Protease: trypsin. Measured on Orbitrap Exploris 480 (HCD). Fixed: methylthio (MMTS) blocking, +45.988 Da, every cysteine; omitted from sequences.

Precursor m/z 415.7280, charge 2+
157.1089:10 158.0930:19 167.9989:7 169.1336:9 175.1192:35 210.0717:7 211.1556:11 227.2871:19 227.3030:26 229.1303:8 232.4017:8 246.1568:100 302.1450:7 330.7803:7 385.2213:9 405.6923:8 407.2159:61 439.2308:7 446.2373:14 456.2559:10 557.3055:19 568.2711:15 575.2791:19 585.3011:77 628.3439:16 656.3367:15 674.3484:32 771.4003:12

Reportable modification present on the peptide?
Negative.

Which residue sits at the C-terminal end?
Residue: arginine (R).

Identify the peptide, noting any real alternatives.
RVEAEAR 99%

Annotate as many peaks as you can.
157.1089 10 y1-H2O
158.0930 19 y1-NH3
167.9989 7 ?
169.1336 9 ?
175.1192 35 y1
210.0717 7 ?
211.1556 11 ?
227.2871 19 ?
227.3030 26 ?
229.1303 8 y2-NH3
232.4017 8 ?
246.1568 100 y2
302.1450 7 ?
330.7803 7 ?
385.2213 9 b3
405.6923 8 ?
407.2159 61 parent-NH3++
439.2308 7 b4-NH3
446.2373 14 y4
456.2559 10 b4
557.3055 19 a5
568.2711 15 b5-NH3
575.2791 19 y5
585.3011 77 b5
628.3439 16 a6
656.3367 15 b6
674.3484 32 y6
771.4003 12 ?

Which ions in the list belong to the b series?
b3, b4, b5 and b6.

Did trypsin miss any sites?
1, namely after R1.

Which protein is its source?
Coiled-coil domain-containing protein SCD2 (SCD2, Q8RWD5), residues 242 to 248; it is shared, with other genes numbering 5.

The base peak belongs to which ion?
Ion: y2. m/z: 246.1568. Corresponds to the last 2 residues (AR), charge 1+.